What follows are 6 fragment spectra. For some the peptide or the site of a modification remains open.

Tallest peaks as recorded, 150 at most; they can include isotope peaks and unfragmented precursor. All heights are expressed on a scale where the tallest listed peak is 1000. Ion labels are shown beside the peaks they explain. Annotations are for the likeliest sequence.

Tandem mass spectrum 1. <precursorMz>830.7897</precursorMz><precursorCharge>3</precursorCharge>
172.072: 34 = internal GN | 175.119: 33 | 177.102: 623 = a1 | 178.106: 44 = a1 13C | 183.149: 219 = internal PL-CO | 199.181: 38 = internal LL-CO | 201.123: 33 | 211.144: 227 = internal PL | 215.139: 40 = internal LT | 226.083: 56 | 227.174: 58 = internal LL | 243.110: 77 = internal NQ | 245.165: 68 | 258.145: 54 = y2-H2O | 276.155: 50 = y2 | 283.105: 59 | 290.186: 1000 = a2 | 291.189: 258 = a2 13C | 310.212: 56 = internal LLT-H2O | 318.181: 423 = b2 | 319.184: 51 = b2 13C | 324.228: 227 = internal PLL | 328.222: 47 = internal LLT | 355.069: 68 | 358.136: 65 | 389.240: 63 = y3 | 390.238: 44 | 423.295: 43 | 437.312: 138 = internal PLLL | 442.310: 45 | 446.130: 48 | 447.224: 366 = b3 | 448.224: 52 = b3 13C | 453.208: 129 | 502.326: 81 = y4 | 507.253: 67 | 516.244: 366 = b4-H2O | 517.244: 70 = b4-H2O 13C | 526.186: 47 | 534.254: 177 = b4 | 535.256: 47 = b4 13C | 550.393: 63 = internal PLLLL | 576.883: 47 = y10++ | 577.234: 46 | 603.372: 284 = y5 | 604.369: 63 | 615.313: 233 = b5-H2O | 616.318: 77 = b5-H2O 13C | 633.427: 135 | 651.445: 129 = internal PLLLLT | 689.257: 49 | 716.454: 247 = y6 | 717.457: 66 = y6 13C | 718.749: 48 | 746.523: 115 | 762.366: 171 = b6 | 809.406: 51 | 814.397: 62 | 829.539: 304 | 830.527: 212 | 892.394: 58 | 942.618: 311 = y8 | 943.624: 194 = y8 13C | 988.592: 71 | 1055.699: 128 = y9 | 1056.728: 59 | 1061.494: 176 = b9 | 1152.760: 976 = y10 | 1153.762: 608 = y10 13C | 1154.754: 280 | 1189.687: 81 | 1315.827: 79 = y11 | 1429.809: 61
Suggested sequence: [Carbamidomethyl]-FLESVEGNQNYPLLLLTLLEK
Match probability: 75%

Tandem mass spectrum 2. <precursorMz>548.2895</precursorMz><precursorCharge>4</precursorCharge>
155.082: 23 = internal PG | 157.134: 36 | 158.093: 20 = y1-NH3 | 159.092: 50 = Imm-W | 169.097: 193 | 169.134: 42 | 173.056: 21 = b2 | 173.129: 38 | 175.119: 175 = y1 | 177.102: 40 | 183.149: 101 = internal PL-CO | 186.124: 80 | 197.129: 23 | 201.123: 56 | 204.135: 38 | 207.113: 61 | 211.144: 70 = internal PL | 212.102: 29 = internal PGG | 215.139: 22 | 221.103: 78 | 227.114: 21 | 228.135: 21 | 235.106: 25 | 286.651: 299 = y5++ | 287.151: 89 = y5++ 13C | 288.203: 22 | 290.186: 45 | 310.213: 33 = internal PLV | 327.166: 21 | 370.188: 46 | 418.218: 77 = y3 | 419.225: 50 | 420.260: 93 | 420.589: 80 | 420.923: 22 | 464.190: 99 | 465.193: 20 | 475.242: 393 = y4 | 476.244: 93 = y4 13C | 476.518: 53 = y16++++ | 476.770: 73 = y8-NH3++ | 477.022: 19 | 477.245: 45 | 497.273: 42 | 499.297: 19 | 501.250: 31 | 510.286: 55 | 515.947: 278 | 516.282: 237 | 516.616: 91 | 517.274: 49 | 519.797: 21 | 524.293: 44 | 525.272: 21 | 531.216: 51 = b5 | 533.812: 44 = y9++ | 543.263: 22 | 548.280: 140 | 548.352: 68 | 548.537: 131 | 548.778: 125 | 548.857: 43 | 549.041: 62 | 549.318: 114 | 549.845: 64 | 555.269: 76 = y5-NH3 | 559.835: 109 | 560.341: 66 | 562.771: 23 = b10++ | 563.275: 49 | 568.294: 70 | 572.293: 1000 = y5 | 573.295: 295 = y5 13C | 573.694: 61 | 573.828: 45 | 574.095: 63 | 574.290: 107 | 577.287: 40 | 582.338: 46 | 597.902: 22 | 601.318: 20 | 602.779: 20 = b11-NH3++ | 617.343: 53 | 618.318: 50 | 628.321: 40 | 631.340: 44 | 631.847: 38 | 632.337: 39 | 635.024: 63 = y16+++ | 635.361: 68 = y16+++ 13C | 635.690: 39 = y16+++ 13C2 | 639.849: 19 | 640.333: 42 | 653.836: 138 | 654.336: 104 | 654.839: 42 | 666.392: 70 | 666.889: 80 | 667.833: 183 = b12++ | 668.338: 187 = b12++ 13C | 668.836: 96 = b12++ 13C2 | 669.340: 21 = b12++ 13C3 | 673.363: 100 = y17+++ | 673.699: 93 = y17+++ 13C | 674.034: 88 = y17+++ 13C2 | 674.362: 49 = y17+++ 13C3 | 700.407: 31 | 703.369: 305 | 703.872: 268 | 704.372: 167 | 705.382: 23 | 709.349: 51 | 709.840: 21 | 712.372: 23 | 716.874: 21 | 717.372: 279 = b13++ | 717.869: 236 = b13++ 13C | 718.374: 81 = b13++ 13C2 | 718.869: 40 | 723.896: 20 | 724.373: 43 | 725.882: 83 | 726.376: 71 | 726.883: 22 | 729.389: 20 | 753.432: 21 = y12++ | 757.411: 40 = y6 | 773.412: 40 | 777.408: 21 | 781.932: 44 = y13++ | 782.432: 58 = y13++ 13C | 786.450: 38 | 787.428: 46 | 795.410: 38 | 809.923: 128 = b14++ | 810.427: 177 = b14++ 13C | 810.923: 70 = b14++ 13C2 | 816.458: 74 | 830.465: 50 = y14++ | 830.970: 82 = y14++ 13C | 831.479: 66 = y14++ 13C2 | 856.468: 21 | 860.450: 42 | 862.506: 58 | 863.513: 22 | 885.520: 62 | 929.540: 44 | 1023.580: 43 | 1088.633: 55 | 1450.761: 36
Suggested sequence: GDDSRPGPWRPLVK[Carbamidomethyl]PGGWR
Match probability: 90%
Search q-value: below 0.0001
Taxon: Homo sapiens

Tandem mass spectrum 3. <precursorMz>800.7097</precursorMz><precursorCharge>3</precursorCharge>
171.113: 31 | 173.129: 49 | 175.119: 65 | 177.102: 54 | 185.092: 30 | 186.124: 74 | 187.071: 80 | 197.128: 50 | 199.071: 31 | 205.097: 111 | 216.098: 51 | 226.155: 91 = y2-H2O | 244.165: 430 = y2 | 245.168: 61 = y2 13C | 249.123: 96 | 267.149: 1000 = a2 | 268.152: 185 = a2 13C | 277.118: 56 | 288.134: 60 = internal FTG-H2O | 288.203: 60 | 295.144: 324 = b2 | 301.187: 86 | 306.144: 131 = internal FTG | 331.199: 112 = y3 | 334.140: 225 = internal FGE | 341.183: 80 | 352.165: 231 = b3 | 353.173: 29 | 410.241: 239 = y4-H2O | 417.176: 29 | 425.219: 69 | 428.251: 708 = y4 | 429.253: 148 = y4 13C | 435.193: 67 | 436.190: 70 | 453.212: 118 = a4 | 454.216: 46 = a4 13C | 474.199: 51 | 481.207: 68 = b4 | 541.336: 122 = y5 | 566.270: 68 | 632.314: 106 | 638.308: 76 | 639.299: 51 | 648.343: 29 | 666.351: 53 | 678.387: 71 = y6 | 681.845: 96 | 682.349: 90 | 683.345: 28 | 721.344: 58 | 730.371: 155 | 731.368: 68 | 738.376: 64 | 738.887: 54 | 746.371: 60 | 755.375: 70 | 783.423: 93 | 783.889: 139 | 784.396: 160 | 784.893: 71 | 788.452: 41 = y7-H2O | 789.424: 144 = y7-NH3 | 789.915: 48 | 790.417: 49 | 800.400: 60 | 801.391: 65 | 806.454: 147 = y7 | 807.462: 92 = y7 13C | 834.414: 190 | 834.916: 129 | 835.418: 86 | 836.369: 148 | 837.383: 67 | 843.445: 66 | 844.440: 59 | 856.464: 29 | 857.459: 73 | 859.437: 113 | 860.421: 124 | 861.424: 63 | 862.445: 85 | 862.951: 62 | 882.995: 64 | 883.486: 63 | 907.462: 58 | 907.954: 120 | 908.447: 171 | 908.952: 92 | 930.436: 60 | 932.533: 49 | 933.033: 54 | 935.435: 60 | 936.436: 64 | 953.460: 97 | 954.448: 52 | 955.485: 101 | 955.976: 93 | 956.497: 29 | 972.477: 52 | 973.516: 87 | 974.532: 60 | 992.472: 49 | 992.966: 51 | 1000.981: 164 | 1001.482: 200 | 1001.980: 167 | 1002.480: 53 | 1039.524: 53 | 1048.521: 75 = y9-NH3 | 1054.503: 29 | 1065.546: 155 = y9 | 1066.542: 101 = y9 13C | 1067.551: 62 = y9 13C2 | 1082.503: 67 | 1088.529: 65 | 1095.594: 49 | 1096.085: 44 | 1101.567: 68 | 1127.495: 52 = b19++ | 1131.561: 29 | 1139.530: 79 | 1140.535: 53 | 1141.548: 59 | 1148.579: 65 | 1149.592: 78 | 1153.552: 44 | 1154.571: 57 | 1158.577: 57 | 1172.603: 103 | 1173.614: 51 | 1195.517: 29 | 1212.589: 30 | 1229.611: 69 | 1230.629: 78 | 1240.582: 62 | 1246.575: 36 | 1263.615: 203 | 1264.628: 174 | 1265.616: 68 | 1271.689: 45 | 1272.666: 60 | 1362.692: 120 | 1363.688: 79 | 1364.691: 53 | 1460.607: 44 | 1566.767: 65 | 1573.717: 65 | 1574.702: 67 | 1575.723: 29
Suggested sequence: FFGEFTGFVDM[Carbamidomethyl]C[Carbamidomethyl]VQHIPSPK
Match probability: 40%
Could also be: FFGEFTGFVD[Carbamidomethyl]MC[Carbamidomethyl]VQHIPSPK - 15%; [Carbamidomethyl]-FFGEFTGFVDMC[Carbamidomethyl]VQHIPSPK - 5%
The doubt is over which residue is modified.

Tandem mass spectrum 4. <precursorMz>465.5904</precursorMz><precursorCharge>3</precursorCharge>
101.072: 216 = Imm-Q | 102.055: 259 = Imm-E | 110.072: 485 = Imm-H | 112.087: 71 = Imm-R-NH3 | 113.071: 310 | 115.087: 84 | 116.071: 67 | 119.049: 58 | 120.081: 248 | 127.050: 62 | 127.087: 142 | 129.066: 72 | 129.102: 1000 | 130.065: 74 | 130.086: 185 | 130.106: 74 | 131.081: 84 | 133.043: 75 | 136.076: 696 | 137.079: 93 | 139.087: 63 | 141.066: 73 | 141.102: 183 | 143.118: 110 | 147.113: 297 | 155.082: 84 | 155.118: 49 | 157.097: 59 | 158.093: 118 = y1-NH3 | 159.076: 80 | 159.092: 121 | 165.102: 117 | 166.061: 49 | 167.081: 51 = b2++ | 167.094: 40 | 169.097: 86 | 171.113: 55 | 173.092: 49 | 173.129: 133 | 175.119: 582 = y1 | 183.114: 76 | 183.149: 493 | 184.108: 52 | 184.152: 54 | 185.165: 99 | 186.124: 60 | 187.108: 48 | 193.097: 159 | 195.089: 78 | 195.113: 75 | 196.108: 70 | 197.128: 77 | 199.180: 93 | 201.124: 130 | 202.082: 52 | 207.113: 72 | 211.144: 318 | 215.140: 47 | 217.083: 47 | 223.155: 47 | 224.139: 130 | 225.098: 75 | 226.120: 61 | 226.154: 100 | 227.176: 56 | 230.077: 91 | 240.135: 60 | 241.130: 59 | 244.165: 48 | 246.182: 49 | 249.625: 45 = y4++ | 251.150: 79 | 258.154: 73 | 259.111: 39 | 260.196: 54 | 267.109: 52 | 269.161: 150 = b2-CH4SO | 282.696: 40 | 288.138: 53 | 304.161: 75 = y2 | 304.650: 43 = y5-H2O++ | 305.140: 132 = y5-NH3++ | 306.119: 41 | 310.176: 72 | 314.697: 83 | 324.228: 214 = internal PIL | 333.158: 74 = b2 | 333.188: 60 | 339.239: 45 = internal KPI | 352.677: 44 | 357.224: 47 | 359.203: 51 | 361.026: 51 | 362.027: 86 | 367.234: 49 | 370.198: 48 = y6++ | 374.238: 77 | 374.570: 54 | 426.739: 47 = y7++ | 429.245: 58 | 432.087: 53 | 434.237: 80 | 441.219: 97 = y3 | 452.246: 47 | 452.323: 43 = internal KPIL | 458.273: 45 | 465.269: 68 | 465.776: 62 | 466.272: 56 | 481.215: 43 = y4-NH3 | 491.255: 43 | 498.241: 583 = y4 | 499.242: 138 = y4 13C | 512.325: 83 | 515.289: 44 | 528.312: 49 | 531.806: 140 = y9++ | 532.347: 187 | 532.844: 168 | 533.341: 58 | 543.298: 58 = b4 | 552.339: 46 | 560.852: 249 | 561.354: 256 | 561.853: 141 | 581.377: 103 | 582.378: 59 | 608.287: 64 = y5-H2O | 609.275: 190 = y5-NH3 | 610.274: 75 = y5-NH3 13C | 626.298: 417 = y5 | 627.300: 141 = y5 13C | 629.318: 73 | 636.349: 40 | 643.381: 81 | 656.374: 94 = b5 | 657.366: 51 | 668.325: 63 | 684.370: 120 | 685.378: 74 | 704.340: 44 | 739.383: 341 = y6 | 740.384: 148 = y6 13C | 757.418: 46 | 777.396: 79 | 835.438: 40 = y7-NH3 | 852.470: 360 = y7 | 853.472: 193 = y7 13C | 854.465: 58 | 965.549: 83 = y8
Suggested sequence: [Carbamidomethyl]-M[Oxidation]KPILLQGHER
Match probability: 40%
Could also be: M[Oxidation]K[Carbamidomethyl]PILLQGHER - 35%
The doubt is over which residue is modified.

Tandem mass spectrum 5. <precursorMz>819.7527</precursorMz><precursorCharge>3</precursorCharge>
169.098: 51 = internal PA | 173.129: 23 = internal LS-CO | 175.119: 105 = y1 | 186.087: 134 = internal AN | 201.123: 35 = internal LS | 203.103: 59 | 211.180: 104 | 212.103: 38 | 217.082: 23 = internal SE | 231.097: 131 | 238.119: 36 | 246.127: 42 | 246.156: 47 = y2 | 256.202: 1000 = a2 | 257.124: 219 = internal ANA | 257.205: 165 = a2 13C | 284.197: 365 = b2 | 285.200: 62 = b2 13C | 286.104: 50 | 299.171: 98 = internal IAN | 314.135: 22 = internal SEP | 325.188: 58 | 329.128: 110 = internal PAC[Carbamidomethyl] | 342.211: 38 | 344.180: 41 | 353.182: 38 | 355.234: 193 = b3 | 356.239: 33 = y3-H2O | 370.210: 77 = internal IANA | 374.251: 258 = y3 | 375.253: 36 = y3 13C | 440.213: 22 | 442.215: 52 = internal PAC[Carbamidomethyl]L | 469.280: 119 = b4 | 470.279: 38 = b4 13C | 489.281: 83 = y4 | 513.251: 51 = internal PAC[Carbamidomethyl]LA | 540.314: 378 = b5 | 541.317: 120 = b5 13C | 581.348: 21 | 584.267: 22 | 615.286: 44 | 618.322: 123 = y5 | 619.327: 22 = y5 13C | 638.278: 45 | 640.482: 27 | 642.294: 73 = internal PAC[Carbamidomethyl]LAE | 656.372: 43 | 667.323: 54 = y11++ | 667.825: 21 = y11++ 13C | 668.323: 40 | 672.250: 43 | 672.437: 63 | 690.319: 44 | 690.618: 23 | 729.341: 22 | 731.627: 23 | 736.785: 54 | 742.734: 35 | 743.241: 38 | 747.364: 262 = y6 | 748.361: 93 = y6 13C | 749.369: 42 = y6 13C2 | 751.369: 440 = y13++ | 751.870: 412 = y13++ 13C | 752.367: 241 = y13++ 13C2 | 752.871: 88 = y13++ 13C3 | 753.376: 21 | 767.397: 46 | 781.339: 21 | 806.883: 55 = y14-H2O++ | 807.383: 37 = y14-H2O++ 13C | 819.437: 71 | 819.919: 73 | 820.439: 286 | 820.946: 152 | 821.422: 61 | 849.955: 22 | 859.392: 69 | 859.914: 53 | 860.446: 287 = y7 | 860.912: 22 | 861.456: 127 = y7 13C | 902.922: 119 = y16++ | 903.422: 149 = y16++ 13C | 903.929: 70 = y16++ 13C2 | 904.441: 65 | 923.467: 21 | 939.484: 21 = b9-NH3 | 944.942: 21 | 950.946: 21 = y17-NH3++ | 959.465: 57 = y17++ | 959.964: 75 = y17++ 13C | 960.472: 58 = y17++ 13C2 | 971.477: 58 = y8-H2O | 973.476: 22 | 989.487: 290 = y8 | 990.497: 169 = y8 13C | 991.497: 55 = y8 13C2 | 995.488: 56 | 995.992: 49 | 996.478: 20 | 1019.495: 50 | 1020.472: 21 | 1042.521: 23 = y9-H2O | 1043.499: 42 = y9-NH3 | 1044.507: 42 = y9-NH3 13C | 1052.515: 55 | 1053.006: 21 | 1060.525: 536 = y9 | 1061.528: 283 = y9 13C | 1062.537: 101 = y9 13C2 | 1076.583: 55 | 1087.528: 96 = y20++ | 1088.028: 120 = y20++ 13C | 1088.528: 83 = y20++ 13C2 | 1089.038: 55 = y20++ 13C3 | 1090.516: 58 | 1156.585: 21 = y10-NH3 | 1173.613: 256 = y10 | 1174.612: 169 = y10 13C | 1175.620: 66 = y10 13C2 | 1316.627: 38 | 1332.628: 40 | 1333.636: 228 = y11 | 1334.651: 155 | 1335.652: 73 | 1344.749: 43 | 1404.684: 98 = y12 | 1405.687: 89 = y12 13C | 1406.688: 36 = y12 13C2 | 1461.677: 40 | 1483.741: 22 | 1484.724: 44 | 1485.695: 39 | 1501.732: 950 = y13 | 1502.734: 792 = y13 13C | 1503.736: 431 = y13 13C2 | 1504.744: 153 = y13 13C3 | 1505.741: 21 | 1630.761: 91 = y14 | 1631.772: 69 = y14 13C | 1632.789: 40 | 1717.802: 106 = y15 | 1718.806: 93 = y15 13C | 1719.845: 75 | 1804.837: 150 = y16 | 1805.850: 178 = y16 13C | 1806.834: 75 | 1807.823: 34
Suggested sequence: [Carbamidomethyl]-IIANALSSEPAC[Carbamidomethyl]LAEIEEDKAR
Match probability: 75%

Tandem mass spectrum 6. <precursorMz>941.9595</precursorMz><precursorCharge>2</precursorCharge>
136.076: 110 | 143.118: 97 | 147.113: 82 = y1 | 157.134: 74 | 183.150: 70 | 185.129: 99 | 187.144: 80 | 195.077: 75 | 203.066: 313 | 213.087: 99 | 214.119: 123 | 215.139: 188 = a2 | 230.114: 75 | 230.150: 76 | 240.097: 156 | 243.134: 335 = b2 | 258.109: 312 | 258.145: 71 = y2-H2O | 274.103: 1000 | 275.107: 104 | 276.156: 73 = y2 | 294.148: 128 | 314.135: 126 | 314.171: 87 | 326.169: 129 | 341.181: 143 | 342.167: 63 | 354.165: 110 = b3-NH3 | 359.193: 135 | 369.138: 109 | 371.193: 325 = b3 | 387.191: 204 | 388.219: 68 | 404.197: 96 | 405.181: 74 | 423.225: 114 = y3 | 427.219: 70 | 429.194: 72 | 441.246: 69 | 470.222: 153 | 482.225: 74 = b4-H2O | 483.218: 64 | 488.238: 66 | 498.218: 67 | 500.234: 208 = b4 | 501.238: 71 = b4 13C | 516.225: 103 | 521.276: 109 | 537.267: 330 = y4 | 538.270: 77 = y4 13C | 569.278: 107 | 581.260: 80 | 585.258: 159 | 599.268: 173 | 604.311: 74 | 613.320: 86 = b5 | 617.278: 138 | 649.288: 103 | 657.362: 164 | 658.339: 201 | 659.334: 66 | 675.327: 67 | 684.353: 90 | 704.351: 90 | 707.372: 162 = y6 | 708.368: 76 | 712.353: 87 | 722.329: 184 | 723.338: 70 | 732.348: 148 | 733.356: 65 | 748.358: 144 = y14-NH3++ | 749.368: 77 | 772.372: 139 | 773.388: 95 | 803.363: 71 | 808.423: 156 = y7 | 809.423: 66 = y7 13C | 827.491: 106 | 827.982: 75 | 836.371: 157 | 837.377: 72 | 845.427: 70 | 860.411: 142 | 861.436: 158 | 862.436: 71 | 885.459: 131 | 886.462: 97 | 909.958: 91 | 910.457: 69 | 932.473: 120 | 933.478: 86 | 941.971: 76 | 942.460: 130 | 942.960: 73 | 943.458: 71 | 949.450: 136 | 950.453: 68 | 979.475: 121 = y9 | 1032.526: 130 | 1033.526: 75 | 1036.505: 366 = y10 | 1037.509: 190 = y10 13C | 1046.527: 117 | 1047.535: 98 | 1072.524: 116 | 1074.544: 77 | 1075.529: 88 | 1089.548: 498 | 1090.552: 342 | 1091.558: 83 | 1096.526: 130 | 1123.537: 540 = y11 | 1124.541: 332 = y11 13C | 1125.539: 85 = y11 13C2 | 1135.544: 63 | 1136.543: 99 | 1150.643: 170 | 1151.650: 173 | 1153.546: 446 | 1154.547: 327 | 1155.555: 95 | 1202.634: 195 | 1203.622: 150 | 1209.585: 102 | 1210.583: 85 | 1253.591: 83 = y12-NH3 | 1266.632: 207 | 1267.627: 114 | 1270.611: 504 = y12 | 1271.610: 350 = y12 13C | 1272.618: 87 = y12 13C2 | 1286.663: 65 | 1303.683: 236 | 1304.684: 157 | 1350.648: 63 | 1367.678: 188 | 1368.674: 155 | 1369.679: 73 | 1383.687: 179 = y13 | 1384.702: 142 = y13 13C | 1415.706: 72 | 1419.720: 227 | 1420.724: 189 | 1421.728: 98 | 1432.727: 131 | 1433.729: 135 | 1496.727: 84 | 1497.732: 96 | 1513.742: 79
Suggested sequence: LEQELFSGGNTGINFEK
Match probability: 90%

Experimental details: Origin (species): Homo sapiens. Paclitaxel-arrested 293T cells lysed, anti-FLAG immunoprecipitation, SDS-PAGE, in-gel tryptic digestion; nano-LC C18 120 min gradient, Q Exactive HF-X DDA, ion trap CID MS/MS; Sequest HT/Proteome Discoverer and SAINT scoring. Sample conditions: strain: HEK293T; material: cells; treatment: paclitaxel (mitotic arrest); time: mitosis; medium: DMEM with 10% fetal bovine serum; extract: anti-FLAG immunoprecipitation, in-gel digest. Protein cleavage by trypsin. How were the ions fragmented? By HCD.